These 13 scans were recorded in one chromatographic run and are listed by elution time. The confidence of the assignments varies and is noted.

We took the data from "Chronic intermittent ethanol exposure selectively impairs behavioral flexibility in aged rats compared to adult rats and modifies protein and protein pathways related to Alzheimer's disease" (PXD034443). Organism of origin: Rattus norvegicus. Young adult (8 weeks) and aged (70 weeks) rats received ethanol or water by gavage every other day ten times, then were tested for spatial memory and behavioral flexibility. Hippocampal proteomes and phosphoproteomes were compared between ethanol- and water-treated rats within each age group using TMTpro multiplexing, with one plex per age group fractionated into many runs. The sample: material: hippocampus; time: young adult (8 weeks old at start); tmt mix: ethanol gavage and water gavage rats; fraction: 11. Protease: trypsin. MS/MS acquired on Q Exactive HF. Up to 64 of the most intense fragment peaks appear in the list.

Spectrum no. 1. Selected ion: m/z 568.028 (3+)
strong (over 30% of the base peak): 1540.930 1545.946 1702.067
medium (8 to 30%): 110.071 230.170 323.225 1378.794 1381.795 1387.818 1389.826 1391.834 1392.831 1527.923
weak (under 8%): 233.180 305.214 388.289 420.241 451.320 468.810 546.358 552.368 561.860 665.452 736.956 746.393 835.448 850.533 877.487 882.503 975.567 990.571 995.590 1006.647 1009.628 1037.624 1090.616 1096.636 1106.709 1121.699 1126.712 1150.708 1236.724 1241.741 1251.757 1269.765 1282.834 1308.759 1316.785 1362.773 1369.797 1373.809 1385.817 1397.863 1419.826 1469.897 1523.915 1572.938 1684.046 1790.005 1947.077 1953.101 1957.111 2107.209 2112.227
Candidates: {"[TMTpro]-N[Deamidated]K[TMTpro]GQLTK[TMTpro]": 0.75, "something else": 0.25}
Observed mass: 1701.062 Da
Annotation:
305.21: intact tag
420.24: b1+
451.32: y1+
552.37: y2+
665.45: y3+
850.53: y5+
1009.63: a4+
1037.62: b4+
1150.71: b5+
1251.76: b6+
1282.83: y6+
1702.07: precursor+

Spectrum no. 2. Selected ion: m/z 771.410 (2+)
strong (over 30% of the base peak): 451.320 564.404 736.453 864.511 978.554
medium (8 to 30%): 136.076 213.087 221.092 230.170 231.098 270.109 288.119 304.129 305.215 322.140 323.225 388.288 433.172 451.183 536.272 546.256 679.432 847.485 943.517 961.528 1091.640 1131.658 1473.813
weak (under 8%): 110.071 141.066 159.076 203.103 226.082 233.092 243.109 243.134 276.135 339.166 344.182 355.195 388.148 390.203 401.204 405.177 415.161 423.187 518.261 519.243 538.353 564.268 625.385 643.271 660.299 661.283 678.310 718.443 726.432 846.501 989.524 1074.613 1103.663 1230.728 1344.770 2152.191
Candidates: {"YGTELNQGDLK[TMTpro]": 0.99}
Intensity explained: 80%
Bond coverage: 9 of 10
Observed mass: 1540.805 Da
Annotation:
136.08: imm Y
141.07: internal GT-H2O
159.08: internal GT
203.10: internal TE-CO
213.09: internal TE-H2O
221.09: b2+
231.10: internal TE
243.11: internal NQ
243.13: internal EL
270.11: internal GTE-H2O
288.12: internal GTE
304.13: b3-H2O+
305.22: intact tag
322.14: b3+
344.18: internal TEL
401.20: internal GTEL
415.16: internal NQGD
423.19: a4+
433.17: b4-H2O+
451.18: b4+
451.32: y1+
536.27: a5+
546.26: b5-H2O+
564.27: b5+
564.40: y2+
660.30: b6-H2O+
661.28: b6-NH3+
678.31: b6+
679.43: y3+
718.44: y4-H2O+
736.45: y4+
846.50: y5-H2O+
847.49: y5-NH3+
864.51: y5+
961.53: y6-NH3+
978.55: y6+
1074.61: y7-NH3+
1091.64: y7+

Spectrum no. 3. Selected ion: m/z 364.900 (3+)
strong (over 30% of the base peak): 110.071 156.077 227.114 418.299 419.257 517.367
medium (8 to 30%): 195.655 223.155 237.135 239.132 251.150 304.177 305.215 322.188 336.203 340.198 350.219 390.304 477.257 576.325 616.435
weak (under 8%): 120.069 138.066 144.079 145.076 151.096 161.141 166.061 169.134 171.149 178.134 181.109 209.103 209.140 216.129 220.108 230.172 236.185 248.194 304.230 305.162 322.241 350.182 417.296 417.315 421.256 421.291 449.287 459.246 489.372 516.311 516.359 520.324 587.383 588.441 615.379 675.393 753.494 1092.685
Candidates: {"[TMTpro]-IVVHLAH": 0.99}
Intensity explained: 83%
Bond coverage: 6 of 6
Observed mass: 1091.678 Da
Specificity: one end was not made by the enzyme
Annotation:
110.07: imm H
138.07: y1-H2O+
156.08: y1+
209.10: y2-H2O+
209.14: internal VH-CO
223.16: internal HL-CO
227.11: y2+
237.14: internal VH
239.13: y4++
251.15: internal HL
305.22: intact tag
322.19: y3-H2O+
336.20: internal VVH
340.20: y3+
350.22: internal VHL
390.30: a1+
418.30: b1+
421.26: internal VHLA
449.29: internal VVHL
459.25: y4-H2O+
477.26: y4+
489.37: a2+
517.37: b2+
576.33: y5+
588.44: a3+
616.44: b3+
675.39: y6+
753.49: b4+
1092.69: precursor+

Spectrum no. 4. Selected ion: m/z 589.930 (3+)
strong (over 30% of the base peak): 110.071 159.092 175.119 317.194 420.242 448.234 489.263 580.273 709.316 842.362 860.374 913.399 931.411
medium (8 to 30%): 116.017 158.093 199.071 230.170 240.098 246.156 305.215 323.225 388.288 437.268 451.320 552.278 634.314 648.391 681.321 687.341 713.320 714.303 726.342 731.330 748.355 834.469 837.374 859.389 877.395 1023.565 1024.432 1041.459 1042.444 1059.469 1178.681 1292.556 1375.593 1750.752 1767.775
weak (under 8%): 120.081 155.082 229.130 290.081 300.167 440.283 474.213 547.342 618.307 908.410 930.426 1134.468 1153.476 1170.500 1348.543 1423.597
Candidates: {"[TMTpro]-DC[Carbamidomethyl]EQAEN[Ammonia-loss]WMAAR": 0.75, "something else": 0.25}
Observed mass: 1766.768 Da
Annotation:
158.09: y1-NH3+
159.09: imm W
175.12: y1+
229.13: y2-NH3+
246.16: y2+
290.08: internal C[Carbamidomethyl]E
300.17: y3-NH3+
305.22: intact tag
317.19: y3+
420.24: b1+
448.23: y4+
552.28: a2+
580.27: b2+
634.31: y5+
681.32: a3+
709.32: b3+
714.30: y6-NH3+
731.33: y6+
837.37: b4+
842.36: y7-H2O+
860.37: y7+
908.41: b5+
913.40: y8-H2O+
931.41: y8+
1041.46: y9-H2O+
1042.44: y9-NH3+
1059.47: y9+
1134.47: b7+
1170.50: y10-H2O+
1348.54: y11+
1767.78: precursor+

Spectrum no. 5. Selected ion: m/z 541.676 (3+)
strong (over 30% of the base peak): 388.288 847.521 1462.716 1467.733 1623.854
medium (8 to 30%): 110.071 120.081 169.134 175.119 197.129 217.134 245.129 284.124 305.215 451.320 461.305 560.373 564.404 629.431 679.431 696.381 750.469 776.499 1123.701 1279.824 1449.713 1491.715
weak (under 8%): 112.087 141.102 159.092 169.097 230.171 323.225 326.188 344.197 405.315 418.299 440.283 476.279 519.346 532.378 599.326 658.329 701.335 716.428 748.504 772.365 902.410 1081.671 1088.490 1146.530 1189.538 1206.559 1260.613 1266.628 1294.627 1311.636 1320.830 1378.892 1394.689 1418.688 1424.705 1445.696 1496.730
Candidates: {"FPVK[TMTpro]PADLK[TMTpro]": 0.99}
Intensity explained: 37%
Bond coverage: 7 of 8
Observed mass: 1622.006 Da
Annotation:
120.08: imm F
217.13: a2+
245.13: b2+
284.12: internal PAD
305.22: intact tag
326.19: b3-H2O+
344.20: b3+
451.32: y1+
564.40: y2+
629.43: internal PVK[TMTpro]
679.43: y3+
716.43: internal K[TMTpro]PAD
748.50: a4+
750.47: y4+
776.50: b4+
847.52: y5+
1279.82: y6+
1378.89: y7+

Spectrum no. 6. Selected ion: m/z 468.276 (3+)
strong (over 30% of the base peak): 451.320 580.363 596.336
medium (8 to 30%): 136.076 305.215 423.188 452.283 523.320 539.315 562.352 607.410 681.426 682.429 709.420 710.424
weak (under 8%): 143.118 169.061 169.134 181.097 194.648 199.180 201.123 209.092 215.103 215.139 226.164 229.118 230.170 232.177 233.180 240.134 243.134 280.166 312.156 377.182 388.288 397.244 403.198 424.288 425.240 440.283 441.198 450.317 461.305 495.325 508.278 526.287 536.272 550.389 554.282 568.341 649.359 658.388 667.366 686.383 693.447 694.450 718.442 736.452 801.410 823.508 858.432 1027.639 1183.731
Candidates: {"EPVDIIEGVK[TMTpro]": 0.99}
Intensity explained: 35%
Bond coverage: 6 of 9
Observed mass: 1401.806 Da
Annotation:
209.09: b2-H2O+
226.16: y1++
305.22: intact tag
312.16: internal PVD
423.19: b4-H2O+
425.24: internal PVDI
441.20: b4+
451.32: y1+
526.29: a5+
536.27: b5-H2O+
550.39: y2+
554.28: b5+
607.41: y3+
649.36: b6-H2O+
667.37: b6+
718.44: y4-H2O+
736.45: y4+

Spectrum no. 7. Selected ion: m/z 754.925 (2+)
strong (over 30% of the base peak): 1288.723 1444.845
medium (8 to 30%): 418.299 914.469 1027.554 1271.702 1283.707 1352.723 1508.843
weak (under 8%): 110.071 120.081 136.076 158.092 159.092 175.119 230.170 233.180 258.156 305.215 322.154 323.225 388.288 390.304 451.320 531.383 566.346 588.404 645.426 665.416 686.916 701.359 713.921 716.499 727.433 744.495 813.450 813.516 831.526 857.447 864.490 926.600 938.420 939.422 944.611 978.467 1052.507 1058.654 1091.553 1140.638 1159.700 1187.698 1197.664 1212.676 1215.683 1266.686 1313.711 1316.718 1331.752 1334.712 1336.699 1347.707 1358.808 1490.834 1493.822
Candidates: {"[TMTpro]-ILGGVSLNEM[Oxidation]R": 0.90}
Intensity explained: 29%
Bond coverage: 10 of 10
Observed mass: 1507.835 Da
Specificity: one end was not made by the enzyme
Annotation:
158.09: y1-NH3+
175.12: y1+
258.16: y2-CH4SO+
305.22: intact tag
322.15: y2+
390.30: a1+
418.30: b1+
531.38: b2+
588.40: b3+
645.43: b4+
701.36: y6-CH4SO+
716.50: a5+
744.50: b5+
813.52: b6-H2O+
831.53: b6+
857.45: y8-CH4SO+
914.47: y9-CH4SO+
926.60: b7-H2O+
944.61: b7+
978.47: y9+
1027.55: y10-CH4SO+
1058.65: b8+
1091.55: y10+
1159.70: a9+
1187.70: b9+
1316.72: b10-H2O+
1508.84: precursor+

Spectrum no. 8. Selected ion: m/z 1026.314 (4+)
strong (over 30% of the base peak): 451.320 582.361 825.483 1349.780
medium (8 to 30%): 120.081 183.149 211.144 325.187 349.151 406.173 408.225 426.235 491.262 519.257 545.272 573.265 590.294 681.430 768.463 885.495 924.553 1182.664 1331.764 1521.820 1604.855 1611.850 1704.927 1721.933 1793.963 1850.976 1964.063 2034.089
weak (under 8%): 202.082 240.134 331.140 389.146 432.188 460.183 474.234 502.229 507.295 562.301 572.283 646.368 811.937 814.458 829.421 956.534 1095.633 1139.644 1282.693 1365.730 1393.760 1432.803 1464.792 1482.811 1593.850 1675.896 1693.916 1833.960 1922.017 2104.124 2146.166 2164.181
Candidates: {"NSFGLAPAAPLQVHAPLSPNQTVEISLPLNTVGSVMK[TMTpro]": 0.90}
Intensity explained: 62%
Bond coverage: 14 of 36
Observed mass: 4101.227 Da
Annotation:
120.08: imm F
183.15: internal PL-CO
202.08: b2+
211.14: internal PL
240.13: internal APA
325.19: internal PLN
331.14: b3-H2O+
349.15: b3+
389.15: b4-NH3+
406.17: b4+
426.24: internal PLNT
451.32: y1+
491.26: a5+
502.23: b5-NH3+
519.26: b5+
562.30: a6+
572.28: b6-H2O+
573.27: b6-NH3+
582.36: y2+
590.29: b6+
646.37: internal PLQVHA
681.43: y3+
768.46: y4+
825.48: y5+
829.42: b9+
924.55: y6+
1139.64: y8+
1331.76: y10-H2O+
1349.78: y10+

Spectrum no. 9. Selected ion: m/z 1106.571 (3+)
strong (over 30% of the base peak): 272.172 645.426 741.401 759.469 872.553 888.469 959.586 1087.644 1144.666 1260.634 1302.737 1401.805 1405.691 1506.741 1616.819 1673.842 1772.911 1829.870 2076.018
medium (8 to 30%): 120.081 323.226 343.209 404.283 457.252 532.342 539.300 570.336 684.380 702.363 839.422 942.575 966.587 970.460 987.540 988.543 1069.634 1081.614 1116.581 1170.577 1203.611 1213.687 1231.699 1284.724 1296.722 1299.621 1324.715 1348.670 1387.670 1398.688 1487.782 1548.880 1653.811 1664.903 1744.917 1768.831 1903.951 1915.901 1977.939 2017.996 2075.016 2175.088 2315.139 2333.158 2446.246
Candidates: {"[TMTpro]-VQINLSQGSAVFDFTGSGSEVFGNLNAPR picked at isotope +2": 0.99}
Intensity explained: 53%
Bond coverage: 23 of 28
Observed mass: 3316.691 Da (M+2 peak)
Annotation:
120.08: imm F
272.17: y2+
343.21: y3+
404.28: b1+
457.25: y4+
532.34: b2+
570.34: y5+
645.43: b3+
684.38: y6+
741.40: y7+
759.47: b4+
872.55: b5+
888.47: y8+
959.59: b6+
987.54: y9+
988.54: y9+ isotope
1069.63: b7-H2O+
1087.64: b7+
1116.58: y10+
1144.67: b8+
1203.61: y11+
1213.69: b9-H2O+
1231.70: b9+
1260.63: y12+
1284.72: b10-H2O+
1302.74: b10+
1387.67: y14-NH3+
1401.81: b11+
1548.88: b12+

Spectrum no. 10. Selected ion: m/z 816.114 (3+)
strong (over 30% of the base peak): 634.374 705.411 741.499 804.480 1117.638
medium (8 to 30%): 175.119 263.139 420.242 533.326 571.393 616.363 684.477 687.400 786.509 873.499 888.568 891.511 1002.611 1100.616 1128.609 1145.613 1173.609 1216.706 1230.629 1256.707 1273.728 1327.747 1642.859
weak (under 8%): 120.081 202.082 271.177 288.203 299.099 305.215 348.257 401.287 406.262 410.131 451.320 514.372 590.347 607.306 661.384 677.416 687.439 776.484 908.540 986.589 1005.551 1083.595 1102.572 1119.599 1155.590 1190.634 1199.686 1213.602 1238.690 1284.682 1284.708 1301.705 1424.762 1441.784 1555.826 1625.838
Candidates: {"[TMTpro]-DLTAVSNN[Ammonia-loss]AGVDNFGLGLLLR": 0.40, "something else": 0.60}
Observed mass: 2445.320 Da
Annotation:
120.08: imm F
175.12: y1+
202.08: internal SN
271.18: y2-NH3+
288.20: y2+
299.10: internal SNN[Ammonia-loss]
305.22: intact tag
401.29: y3+
420.24: b1+
514.37: y4+
533.33: b2+
571.39: y5+
616.36: b3-H2O+
634.37: b3+
677.42: a4+
684.48: y6+
687.40: b4-H2O+
705.41: b4+
741.50: y7+
776.48: a5+
804.48: b5+
873.50: b6-H2O+
888.57: y8+
891.51: b6+
1002.61: y9+
1005.55: b7+
1100.62: y10-NH3+
1102.57: b8+
1117.64: y10+
1145.61: a9+
1155.59: b9-H2O+
1173.61: b9+
1199.69: y11-NH3+
1213.60: b10-NH3+
1216.71: y11+
1230.63: b10+
1256.71: y12-NH3+
1273.73: y12+
1327.75: y13-NH3+
1424.76: y14-NH3+
1441.78: y14+
1555.83: y15+
1625.84: y16-NH3+
1642.86: y16+

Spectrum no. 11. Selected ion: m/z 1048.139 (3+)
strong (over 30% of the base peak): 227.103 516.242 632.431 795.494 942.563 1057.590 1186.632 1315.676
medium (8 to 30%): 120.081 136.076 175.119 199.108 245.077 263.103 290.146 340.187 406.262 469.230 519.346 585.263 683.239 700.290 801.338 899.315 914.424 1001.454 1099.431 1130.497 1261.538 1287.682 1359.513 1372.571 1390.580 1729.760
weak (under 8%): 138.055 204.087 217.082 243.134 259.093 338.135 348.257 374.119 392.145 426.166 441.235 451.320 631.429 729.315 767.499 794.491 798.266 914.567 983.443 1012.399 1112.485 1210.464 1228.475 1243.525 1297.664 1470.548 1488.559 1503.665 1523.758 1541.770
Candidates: {"[TMTpro]-TILYFDEEPELEMESLTDS[Phospho]PEDR": 0.99}
Intensity explained: 91%
Bond coverage: 20 of 22
Observed mass: 3141.395 Da
Annotation:
120.08: imm F
136.08: imm Y
175.12: y1+
199.11: internal EP-CO
217.08: internal ES
227.10: internal EP
243.13: internal EL
245.08: internal DE
259.09: internal EE
263.10: internal FD
290.15: y2+
340.19: internal PEL
374.12: internal DEE
392.15: internal FDE
406.26: b1+
426.17: internal YFD
469.23: internal EPEL
516.24: y4+
519.35: b2+
585.26: y5-H3PO4+
632.43: b3+
683.24: y5+
700.29: y6-H3PO4+
729.32: internal PELEME
767.50: a4+
795.49: b4+
798.27: y6+
899.32: y7+
914.42: y8-H3PO4+
914.57: a5+
942.56: b5+
1001.45: y9-H3PO4+
1012.40: y8+
1057.59: b6+
1099.43: y9+
1130.50: y10-H3PO4+
1186.63: b7+
1210.46: y10-H2O+
1228.48: y10+
1261.54: y11-H3PO4+
1287.68: a8+
1297.66: b8-H2O+
1315.68: b8+
1359.51: y11+
1390.58: y12-H3PO4+
1470.55: y12-H2O+
1488.56: y12+
1503.67: y13-H3PO4+
1523.76: b10-H2O+
1541.77: b10+
1729.76: y15-H3PO4+

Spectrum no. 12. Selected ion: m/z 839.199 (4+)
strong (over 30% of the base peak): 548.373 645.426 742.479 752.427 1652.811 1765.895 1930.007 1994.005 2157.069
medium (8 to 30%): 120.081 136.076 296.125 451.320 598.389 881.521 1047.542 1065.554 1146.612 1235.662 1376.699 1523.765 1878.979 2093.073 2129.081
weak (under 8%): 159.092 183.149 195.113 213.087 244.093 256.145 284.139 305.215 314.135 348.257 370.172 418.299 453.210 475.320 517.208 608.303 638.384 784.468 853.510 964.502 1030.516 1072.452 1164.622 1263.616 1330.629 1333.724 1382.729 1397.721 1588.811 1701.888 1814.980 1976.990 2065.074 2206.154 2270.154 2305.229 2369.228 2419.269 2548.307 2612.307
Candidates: {"[TMTpro]-GMDSRPPM[Oxidation]AIFELLDYIVNEPPPK[TMTpro]": 0.85, "something else": 0.15}
Intensity explained: 74%
Bond coverage: 15 of 23
Observed mass: 3352.767 Da
Specificity: one end was not made by the enzyme
Annotation:
120.08: imm F
136.08: imm Y
195.11: internal PP
244.09: internal NE
305.22: intact tag
451.32: y1+
548.37: y2+
608.30: b3+
645.43: y3+
742.48: y4+
853.51: y5-H2O+
1146.61: y17-NH3++
1263.62: b9+
1376.70: b10+
1523.77: b11+
1588.81: b12-CH4SO+
1652.81: b12+
1701.89: b13-CH4SO+
1765.90: b13+
1814.98: b14-CH4SO+
1878.98: b14+
1930.01: b15-CH4SO+
1976.99: b15-NH3+
1994.01: b15+
2093.07: b16-CH4SO+
2129.08: a16+
2157.07: b16+
2206.15: b17-CH4SO+
2270.15: b17+
2305.23: b18-CH4SO+
2369.23: b18+
2419.27: b19-CH4SO+
2548.31: b20-CH4SO+
2612.31: b20+

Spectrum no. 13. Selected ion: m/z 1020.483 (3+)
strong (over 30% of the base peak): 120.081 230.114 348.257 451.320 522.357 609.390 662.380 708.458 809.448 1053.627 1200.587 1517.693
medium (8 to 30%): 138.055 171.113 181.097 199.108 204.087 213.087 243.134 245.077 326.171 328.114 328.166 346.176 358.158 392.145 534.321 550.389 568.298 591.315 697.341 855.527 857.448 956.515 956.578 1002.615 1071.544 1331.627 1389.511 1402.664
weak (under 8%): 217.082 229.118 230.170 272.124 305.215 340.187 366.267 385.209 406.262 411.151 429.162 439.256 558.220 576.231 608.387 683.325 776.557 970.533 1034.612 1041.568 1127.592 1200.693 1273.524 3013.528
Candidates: {"[TMTpro]-TQQFFDEMADPDLLEESSSLLEPN": 0.90}
Intensity explained: 50%
Bond coverage: 11 of 23
Observed mass: 3058.427 Da
Specificity: one end was not made by the enzyme
Annotation:
120.08: imm F
213.09: y2-NH3+
217.08: internal ES
229.12: internal DL
230.11: y2+
243.13: internal LE
245.08: internal DE
305.22: intact tag
326.17: internal PDL
328.11: internal DPD
340.19: internal LEP
392.15: internal FDE
406.26: b1+
439.26: internal PDLL
534.32: b2+
568.30: y5-NH3+
662.38: b3+
697.34: internal PDLLEE
809.45: b4+
956.52: b5+
1071.54: b6+
1200.59: b7+
1331.63: b8+
1402.66: b9+
1517.69: b10+